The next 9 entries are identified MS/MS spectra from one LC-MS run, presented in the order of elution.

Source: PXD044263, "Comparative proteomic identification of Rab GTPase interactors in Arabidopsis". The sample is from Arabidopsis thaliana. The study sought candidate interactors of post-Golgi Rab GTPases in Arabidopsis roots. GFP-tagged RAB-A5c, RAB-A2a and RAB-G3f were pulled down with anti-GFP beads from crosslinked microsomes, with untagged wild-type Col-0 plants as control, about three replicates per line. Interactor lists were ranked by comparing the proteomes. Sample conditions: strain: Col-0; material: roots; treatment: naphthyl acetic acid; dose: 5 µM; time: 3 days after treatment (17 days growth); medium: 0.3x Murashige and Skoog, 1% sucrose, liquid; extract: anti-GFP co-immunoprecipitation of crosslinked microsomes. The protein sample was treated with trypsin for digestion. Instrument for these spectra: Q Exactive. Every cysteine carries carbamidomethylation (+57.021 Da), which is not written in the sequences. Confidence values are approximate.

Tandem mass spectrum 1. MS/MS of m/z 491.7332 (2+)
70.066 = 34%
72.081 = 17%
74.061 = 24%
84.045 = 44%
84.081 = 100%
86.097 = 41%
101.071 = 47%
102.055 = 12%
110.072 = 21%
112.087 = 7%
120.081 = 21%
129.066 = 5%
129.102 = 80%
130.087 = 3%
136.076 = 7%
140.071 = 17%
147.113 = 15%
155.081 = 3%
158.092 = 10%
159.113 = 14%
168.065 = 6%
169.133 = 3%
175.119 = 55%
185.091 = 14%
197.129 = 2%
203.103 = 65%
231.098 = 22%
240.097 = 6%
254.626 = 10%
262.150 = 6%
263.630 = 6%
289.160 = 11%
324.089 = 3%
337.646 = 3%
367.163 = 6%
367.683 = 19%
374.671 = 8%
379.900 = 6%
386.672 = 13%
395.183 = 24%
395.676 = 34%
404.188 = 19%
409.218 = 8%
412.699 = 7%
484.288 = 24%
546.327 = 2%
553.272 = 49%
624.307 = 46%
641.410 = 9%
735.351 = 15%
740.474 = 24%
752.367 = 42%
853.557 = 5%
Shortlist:
1) TEQAGSFSR 99%
Error: +0.3 ppm
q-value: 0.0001
Ion assignments:
70.066 = 34% none
72.081 = 17% none
74.061 = 24% a1
84.045 = 44% E-H2O immonium
84.081 = 100% none
86.097 = 41% none
101.071 = 47% Q immonium
102.055 = 12% E immonium
110.072 = 21% none
112.087 = 7% R-NH3 immonium
120.081 = 21% F immonium
129.066 = 5% none
129.102 = 80% none
130.087 = 3% none
136.076 = 7% none
140.071 = 17% none
147.113 = 15% none
155.081 = 3% none
158.092 = 10% y1-NH3
159.113 = 14% none
168.065 = 6% none
169.133 = 3% none
175.119 = 55% y1
185.091 = 14% none
197.129 = 2% none
203.103 = 65% a2
231.098 = 22% b2
240.097 = 6% none
254.626 = 10% none
262.150 = 6% y2
263.630 = 6% none
289.160 = 11% none
324.089 = 3% none
337.646 = 3% none
367.163 = 6% none
367.683 = 19% y7-H2O²⁺
374.671 = 8% none
379.900 = 6% none
386.672 = 13% none
395.183 = 24% none
395.676 = 34% none
404.188 = 19% none
409.218 = 8% y3
412.699 = 7% none
484.288 = 24% none
546.327 = 2% none
553.272 = 49% y5
624.307 = 46% y6
641.410 = 9% none
735.351 = 15% y7-NH3
740.474 = 24% none
752.367 = 42% y7
853.557 = 5% none

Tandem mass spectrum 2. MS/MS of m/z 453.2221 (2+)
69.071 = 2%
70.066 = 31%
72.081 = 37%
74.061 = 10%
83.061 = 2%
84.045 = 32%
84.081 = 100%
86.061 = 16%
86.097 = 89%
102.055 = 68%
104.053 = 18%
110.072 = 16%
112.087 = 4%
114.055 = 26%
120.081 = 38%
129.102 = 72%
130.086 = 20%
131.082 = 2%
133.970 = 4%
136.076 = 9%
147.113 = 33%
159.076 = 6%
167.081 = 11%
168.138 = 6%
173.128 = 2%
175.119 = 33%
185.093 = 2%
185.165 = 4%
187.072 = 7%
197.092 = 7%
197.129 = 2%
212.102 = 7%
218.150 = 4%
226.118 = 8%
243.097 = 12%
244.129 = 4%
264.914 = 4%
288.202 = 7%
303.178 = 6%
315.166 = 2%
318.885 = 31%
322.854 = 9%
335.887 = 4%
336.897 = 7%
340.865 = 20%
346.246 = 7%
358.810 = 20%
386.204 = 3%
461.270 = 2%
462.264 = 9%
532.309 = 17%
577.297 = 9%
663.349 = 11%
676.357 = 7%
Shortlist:
1) [Acetyl]-AEMADKAK 99%
Error: -3.1 ppm
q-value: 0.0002
Ion assignments:
69.071 = 2% none
70.066 = 31% none
72.081 = 37% none
74.061 = 10% none
83.061 = 2% none
84.045 = 32% E-H2O immonium
84.081 = 100% K-NH3 immonium
86.061 = 16% a1
86.097 = 89% none
102.055 = 68% E immonium
104.053 = 18% M immonium
110.072 = 16% none
112.087 = 4% none
114.055 = 26% b1
120.081 = 38% none
129.102 = 72% y1-H2O
130.086 = 20% y1-NH3
131.082 = 2% none
133.970 = 4% none
136.076 = 9% none
147.113 = 33% y1
159.076 = 6% none
167.081 = 11% none
168.138 = 6% none
173.128 = 2% none
175.119 = 33% none
185.093 = 2% none
185.165 = 4% none
187.072 = 7% none
197.092 = 7% none
197.129 = 2% none
212.102 = 7% none
218.150 = 4% y2
226.118 = 8% none
243.097 = 12% b2
244.129 = 4% none
264.914 = 4% none
288.202 = 7% none
303.178 = 6% none
315.166 = 2% none
318.885 = 31% none
322.854 = 9% none
335.887 = 4% none
336.897 = 7% none
340.865 = 20% none
346.246 = 7% y3
358.810 = 20% none
386.204 = 3% none
461.270 = 2% y4
462.264 = 9% none
532.309 = 17% y5
577.297 = 9% none
663.349 = 11% y6
676.357 = 7% none

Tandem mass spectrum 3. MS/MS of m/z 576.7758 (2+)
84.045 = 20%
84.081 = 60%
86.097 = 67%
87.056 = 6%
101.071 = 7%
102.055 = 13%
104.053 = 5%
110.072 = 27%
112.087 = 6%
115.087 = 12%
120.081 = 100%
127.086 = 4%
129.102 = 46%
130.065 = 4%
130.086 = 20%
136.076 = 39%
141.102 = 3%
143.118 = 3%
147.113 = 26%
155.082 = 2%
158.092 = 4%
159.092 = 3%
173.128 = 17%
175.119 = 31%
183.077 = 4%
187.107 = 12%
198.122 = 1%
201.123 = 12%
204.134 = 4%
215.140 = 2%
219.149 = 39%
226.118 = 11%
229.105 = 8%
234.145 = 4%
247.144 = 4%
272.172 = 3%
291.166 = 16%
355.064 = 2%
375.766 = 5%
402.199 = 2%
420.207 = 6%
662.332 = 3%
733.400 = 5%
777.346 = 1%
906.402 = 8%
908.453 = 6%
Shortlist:
1) FVEDLEESGK 99%
Error: +2.1 ppm
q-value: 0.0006
Ion assignments:
84.045 = 20% E-H2O immonium
84.081 = 60% K-NH3 immonium
86.097 = 67% L/I immonium
87.056 = 6% none
101.071 = 7% none
102.055 = 13% E immonium
104.053 = 5% none
110.072 = 27% none
112.087 = 6% none
115.087 = 12% none
120.081 = 100% F immonium
127.086 = 4% none
129.102 = 46% y1-H2O
130.065 = 4% none
130.086 = 20% y1-NH3
136.076 = 39% none
141.102 = 3% none
143.118 = 3% none
147.113 = 26% y1
155.082 = 2% none
158.092 = 4% none
159.092 = 3% none
173.128 = 17% none
175.119 = 31% none
183.077 = 4% none
187.107 = 12% y2-NH3
198.122 = 1% none
201.123 = 12% none
204.134 = 4% y2
215.140 = 2% none
219.149 = 39% a2
226.118 = 11% none
229.105 = 8% none
234.145 = 4% none
247.144 = 4% b2
272.172 = 3% none
291.166 = 16% y3
355.064 = 2% none
375.766 = 5% none
402.199 = 2% y4-H2O
420.207 = 6% y4
662.332 = 3% y6
733.400 = 5% none
777.346 = 1% none
906.402 = 8% y8
908.453 = 6% none

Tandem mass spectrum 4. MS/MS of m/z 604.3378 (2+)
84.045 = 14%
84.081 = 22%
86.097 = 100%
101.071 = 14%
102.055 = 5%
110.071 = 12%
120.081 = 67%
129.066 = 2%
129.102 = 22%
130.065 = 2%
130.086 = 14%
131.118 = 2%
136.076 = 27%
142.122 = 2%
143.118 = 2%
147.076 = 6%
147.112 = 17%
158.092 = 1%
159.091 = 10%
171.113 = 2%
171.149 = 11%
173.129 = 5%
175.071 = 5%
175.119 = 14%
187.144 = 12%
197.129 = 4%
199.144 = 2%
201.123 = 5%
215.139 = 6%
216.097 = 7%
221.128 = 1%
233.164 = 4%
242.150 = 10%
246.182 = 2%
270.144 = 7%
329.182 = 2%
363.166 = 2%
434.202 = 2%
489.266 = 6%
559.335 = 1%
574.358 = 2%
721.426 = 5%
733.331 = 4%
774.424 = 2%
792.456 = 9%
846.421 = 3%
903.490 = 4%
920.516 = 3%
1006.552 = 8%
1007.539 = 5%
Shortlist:
1) SSLQAFSQIVK 99%
Error: +0.2 ppm
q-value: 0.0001
Ion assignments:
84.045 = 14% Q-NH3 immonium
84.081 = 22% K-NH3 immonium
86.097 = 100% L/I immonium
101.071 = 14% Q immonium
102.055 = 5% none
110.071 = 12% none
120.081 = 67% F immonium
129.066 = 2% none
129.102 = 22% y1-H2O
130.065 = 2% none
130.086 = 14% y1-NH3
131.118 = 2% none
136.076 = 27% none
142.122 = 2% none
143.118 = 2% none
147.076 = 6% a2
147.112 = 17% y1
158.092 = 1% none
159.091 = 10% none
171.113 = 2% none
171.149 = 11% none
173.129 = 5% internal SL-CO
175.071 = 5% b2
175.119 = 14% none
187.144 = 12% none
197.129 = 4% none
199.144 = 2% none
201.123 = 5% internal SL
215.139 = 6% none
216.097 = 7% internal SQ
221.128 = 1% none
233.164 = 4% none
242.150 = 10% internal LQ
246.182 = 2% y2
270.144 = 7% b3-H2O
329.182 = 2% internal SLQ
363.166 = 2% internal FSQ
434.202 = 2% internal QAFS
489.266 = 6% none
559.335 = 1% none
574.358 = 2% y5
721.426 = 5% y6
733.331 = 4% none
774.424 = 2% none
792.456 = 9% y7
846.421 = 3% none
903.490 = 4% y8-NH3
920.516 = 3% y8
1006.552 = 8% none
1007.539 = 5% none

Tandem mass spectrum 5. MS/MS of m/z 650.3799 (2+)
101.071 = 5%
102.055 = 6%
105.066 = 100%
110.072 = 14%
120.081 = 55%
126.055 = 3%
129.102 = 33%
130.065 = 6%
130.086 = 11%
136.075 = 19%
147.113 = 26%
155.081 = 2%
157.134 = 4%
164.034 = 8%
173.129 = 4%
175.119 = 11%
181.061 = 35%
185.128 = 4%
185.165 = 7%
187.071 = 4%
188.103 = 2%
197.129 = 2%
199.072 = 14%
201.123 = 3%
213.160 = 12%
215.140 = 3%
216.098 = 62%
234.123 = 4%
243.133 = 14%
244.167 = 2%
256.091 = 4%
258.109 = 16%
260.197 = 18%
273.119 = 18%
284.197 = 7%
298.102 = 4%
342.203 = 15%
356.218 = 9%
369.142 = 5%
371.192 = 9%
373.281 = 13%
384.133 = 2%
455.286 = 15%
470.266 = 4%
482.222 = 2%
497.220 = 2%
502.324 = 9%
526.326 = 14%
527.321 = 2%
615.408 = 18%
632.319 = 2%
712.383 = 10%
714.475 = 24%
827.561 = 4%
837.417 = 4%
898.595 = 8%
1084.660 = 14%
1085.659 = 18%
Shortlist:
1) SQGEAIVLEILK 99%
Error: +0.5 ppm
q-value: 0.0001
Ion assignments:
101.071 = 5% Q immonium
102.055 = 6% E immonium
105.066 = 100% none
110.072 = 14% none
120.081 = 55% none
126.055 = 3% none
129.102 = 33% y1-H2O
130.065 = 6% none
130.086 = 11% y1-NH3
136.075 = 19% none
147.113 = 26% y1
155.081 = 2% none
157.134 = 4% none
164.034 = 8% none
173.129 = 4% none
175.119 = 11% none
181.061 = 35% none
185.128 = 4% none
185.165 = 7% none
187.071 = 4% none
188.103 = 2% a2
197.129 = 2% none
199.072 = 14% b2-NH3
201.123 = 3% none
213.160 = 12% none
215.140 = 3% none
216.098 = 62% b2
234.123 = 4% none
243.133 = 14% none
244.167 = 2% none
256.091 = 4% b3-NH3
258.109 = 16% internal GEA
260.197 = 18% y2
273.119 = 18% b3
284.197 = 7% internal AIV
298.102 = 4% none
342.203 = 15% internal VLE
356.218 = 9% internal LEI
369.142 = 5% none
371.192 = 9% internal GEAI
373.281 = 13% y3
384.133 = 2% none
455.286 = 15% internal IVLE
470.266 = 4% none
482.222 = 2% none
497.220 = 2% none
502.324 = 9% y4
526.326 = 14% none
527.321 = 2% none
615.408 = 18% y5
632.319 = 2% none
712.383 = 10% none
714.475 = 24% y6
827.561 = 4% y7
837.417 = 4% none
898.595 = 8% y8
1084.660 = 14% y10
1085.659 = 18% y10 iso1

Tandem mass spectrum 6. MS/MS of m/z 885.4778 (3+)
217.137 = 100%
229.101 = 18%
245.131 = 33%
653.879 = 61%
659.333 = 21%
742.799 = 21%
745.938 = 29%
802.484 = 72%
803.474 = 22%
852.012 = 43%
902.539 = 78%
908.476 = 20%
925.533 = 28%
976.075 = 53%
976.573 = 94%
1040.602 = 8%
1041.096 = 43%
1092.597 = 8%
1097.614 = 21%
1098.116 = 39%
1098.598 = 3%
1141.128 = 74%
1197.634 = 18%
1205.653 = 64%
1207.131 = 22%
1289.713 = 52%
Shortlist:
1) MLESNEFTVIAIPQRPIPLVACR 99%
Error: +1.2 ppm
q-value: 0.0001
Ion assignments:
217.137 = 100% a2
229.101 = 18% none
245.131 = 33% b2
653.879 = 61% y11²⁺
659.333 = 21% none
742.799 = 21% none
745.938 = 29% y13²⁺
802.484 = 72% y14²⁺
803.474 = 22% none
852.012 = 43% y15²⁺
902.539 = 78% y16²⁺
908.476 = 20% none
925.533 = 28% y8
976.075 = 53% y17²⁺
976.573 = 94% y17²⁺ iso1
1040.602 = 8% y18²⁺
1041.096 = 43% none
1092.597 = 8% none
1097.614 = 21% y19²⁺
1098.116 = 39% y19²⁺ iso1
1098.598 = 3% none
1141.128 = 74% y20²⁺
1197.634 = 18% none
1205.653 = 64% y21²⁺
1207.131 = 22% none
1289.713 = 52% y11-NH3

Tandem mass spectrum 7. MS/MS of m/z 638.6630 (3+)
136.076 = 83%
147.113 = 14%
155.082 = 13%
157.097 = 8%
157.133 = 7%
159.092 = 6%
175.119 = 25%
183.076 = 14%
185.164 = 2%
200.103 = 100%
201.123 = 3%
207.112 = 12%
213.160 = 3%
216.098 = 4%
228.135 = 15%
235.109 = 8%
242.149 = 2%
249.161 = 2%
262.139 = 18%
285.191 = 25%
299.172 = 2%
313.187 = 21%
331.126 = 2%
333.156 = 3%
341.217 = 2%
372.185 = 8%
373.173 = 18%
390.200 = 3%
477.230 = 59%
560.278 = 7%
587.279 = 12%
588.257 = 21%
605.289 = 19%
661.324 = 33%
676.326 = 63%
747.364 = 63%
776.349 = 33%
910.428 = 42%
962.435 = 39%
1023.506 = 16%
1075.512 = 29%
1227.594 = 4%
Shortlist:
1) AGAIVGAFGFLYAAQSQDK 99%
Error: -0.6 ppm
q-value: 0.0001
Ion assignments:
136.076 = 83% Y immonium
147.113 = 14% y1
155.082 = 13% none
157.097 = 8% internal VG
157.133 = 7% none
159.092 = 6% none
175.119 = 25% none
183.076 = 14% none
185.164 = 2% internal IV-CO
200.103 = 100% b3
201.123 = 3% none
207.112 = 12% internal YA-CO
213.160 = 3% internal IV
216.098 = 4% internal QS
228.135 = 15% internal VGA
235.109 = 8% internal YA
242.149 = 2% internal GAI
249.161 = 2% none
262.139 = 18% y2
285.191 = 25% a4
299.172 = 2% none
313.187 = 21% b4
331.126 = 2% internal SQD
333.156 = 3% internal GAFG
341.217 = 2% internal GAIV
372.185 = 8% y3-H2O
373.173 = 18% y3-NH3
390.200 = 3% y3
477.230 = 59% y4
560.278 = 7% none
587.279 = 12% y5-H2O
588.257 = 21% y5-NH3
605.289 = 19% y5
661.324 = 33% none
676.326 = 63% y6
747.364 = 63% y7
776.349 = 33% none
910.428 = 42% y8
962.435 = 39% none
1023.506 = 16% y9
1075.512 = 29% none
1227.594 = 4% y11

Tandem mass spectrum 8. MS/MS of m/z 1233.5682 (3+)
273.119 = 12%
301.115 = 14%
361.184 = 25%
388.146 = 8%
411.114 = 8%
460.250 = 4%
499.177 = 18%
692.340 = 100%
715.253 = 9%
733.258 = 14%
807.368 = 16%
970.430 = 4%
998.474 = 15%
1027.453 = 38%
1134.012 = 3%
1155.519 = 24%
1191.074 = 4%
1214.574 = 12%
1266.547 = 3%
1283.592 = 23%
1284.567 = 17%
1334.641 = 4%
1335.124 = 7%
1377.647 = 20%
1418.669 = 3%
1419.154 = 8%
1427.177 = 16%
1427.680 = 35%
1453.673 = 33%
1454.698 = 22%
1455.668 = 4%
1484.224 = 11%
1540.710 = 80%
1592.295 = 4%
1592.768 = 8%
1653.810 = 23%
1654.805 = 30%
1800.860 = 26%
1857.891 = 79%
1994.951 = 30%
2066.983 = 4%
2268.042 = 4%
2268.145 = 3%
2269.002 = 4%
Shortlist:
1) GGDASESEIVSSAELSNAHGFISGLQQGYDTMVGER 99%
Error: +0.7 ppm
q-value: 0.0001
Ion assignments:
273.119 = 12% a4
301.115 = 14% b4
361.184 = 25% y3
388.146 = 8% b5
411.114 = 8% none
460.250 = 4% y4
499.177 = 18% b6-H2O
692.340 = 100% y6
715.253 = 9% b8-H2O
733.258 = 14% b8
807.368 = 16% y7
970.430 = 4% y8
998.474 = 15% none
1027.453 = 38% y9
1134.012 = 3% none
1155.519 = 24% y10
1191.074 = 4% none
1214.574 = 12% none
1266.547 = 3% y11-NH3
1283.592 = 23% y11
1284.567 = 17% none
1334.641 = 4% none
1335.124 = 7% none
1377.647 = 20% y26²⁺
1418.669 = 3% y27-NH3²⁺
1419.154 = 8% none
1427.177 = 16% y27²⁺
1427.680 = 35% y27²⁺ iso1
1453.673 = 33% y13
1454.698 = 22% none
1455.668 = 4% none
1484.224 = 11% none
1540.710 = 80% y14
1592.295 = 4% none
1592.768 = 8% none
1653.810 = 23% y15
1654.805 = 30% y15 iso1
1800.860 = 26% y16
1857.891 = 79% y17
1994.951 = 30% y18
2066.983 = 4% none
2268.042 = 4% none
2268.145 = 3% none
2269.002 = 4% none

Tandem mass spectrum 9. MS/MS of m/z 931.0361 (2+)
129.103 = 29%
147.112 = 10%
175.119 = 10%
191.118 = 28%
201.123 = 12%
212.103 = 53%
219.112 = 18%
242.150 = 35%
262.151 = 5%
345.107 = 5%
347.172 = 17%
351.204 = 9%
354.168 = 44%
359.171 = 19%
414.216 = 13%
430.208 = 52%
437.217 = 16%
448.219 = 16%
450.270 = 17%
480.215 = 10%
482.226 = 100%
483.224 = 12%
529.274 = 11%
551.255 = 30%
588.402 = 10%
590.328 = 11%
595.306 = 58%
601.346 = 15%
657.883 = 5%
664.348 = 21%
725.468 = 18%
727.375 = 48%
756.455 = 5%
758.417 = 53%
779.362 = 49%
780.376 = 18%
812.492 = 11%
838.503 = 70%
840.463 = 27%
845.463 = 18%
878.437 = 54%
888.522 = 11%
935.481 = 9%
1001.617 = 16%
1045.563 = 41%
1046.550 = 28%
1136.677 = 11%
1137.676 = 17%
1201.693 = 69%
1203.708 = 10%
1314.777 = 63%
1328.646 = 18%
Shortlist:
1) AFQTVLAEIYHIISKK 99%
Error: +3.6 ppm
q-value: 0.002
Ion assignments:
129.103 = 29% y1-H2O
147.112 = 10% y1
175.119 = 10% none
191.118 = 28% a2
201.123 = 12% none
212.103 = 53% none
219.112 = 18% b2
242.150 = 35% none
262.151 = 5% none
345.107 = 5% none
347.172 = 17% b3
351.204 = 9% none
354.168 = 44% none
359.171 = 19% none
414.216 = 13% internal IYH
430.208 = 52% b4-H2O
437.217 = 16% none
448.219 = 16% b4
450.270 = 17% none
480.215 = 10% none
482.226 = 100% none
483.224 = 12% none
529.274 = 11% b5-H2O
551.255 = 30% none
588.402 = 10% y5
590.328 = 11% none
595.306 = 58% none
601.346 = 15% y10²⁺
657.883 = 5% y11²⁺
664.348 = 21% none
725.468 = 18% y6
727.375 = 48% none
756.455 = 5% none
758.417 = 53% none
779.362 = 49% none
780.376 = 18% none
812.492 = 11% none
838.503 = 70% none
840.463 = 27% none
845.463 = 18% none
878.437 = 54% none
888.522 = 11% y7
935.481 = 9% none
1001.617 = 16% y8
1045.563 = 41% none
1046.550 = 28% none
1136.677 = 11% none
1137.676 = 17% none
1201.693 = 69% y10
1203.708 = 10% none
1314.777 = 63% y11
1328.646 = 18% none